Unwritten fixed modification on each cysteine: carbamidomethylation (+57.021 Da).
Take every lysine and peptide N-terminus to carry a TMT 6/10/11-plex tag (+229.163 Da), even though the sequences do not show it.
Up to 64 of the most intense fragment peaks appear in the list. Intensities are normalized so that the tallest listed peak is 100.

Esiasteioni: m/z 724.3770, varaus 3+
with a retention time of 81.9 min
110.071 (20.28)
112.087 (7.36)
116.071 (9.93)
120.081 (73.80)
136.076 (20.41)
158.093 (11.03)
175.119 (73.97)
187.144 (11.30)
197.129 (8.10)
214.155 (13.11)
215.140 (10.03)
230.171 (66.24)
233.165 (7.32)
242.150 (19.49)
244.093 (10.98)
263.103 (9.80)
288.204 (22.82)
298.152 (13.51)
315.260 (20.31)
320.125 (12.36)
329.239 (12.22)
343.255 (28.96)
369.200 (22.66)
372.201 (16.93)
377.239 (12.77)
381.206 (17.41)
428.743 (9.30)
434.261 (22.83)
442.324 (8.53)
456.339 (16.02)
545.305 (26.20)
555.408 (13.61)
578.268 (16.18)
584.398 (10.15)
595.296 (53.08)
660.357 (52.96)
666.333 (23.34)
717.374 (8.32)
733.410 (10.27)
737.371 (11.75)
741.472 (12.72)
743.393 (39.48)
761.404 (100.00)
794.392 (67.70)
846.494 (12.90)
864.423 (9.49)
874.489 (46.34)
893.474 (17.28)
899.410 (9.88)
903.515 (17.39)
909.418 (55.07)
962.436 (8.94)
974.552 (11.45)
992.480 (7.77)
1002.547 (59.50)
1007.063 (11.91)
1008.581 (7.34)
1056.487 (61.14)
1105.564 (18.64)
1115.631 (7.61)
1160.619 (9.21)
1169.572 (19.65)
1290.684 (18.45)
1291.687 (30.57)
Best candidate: FGPETLQIFDGAAPEGHR
How sure: 99%
Modified residues: only the fixed ones
Calculated monoisotopic mass: 2170.1010 Da
Matched intensity: 71%
Bonds covered: 14 of 17
Source protein: Uncharacterized protein (Synpcc7942_1875, Q31M14)
Protein positions: 274-291
Organism: Synechococcus elongatus
Measured neutral mass: 2170.109 Da
Stretches of unproven order: P3-E4, P14-E15, G16-H17
Peak annotations: Imm-H 110.07 | Imm-R-NH3 112.09 | Imm-F 120.08 | y1-NH3 158.09 | y1 175.12 | internal TL-CO 187.14 | internal TL-H2O 197.13 | internal LQ-CO 214.16 | internal TL 215.14 | intact tag 230.17 | internal LQ 242.15 | internal DGA 244.09 | internal FD 263.10 | y5 2+ 298.15 | internal FDG 320.13 | y3 369.20 | b1 377.24 | b2 434.26 | y5-NH3 578.27 | y5 595.30 | b4 660.36 | y6 666.33 | a5 733.41 | y7 737.37 | b5-H2O 743.39 | b5 761.40 | y8 794.39 | a6 846.49 | b6 874.49 | y9 909.42 | a7 974.55 | b7 1002.55 | y10 1056.49 | b8 1115.63 | y11 1169.57

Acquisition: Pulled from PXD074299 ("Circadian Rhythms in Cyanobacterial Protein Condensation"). The sample was prepared from Synechococcus elongatus PCC 7942 = FACHB-805. Sample conditions: strain: PCC 7942; time: dawn; extract: insoluble pellet fraction. The protease used was trypsin. How were the spectra acquired? On Orbitrap Fusion Lumos, using HCD.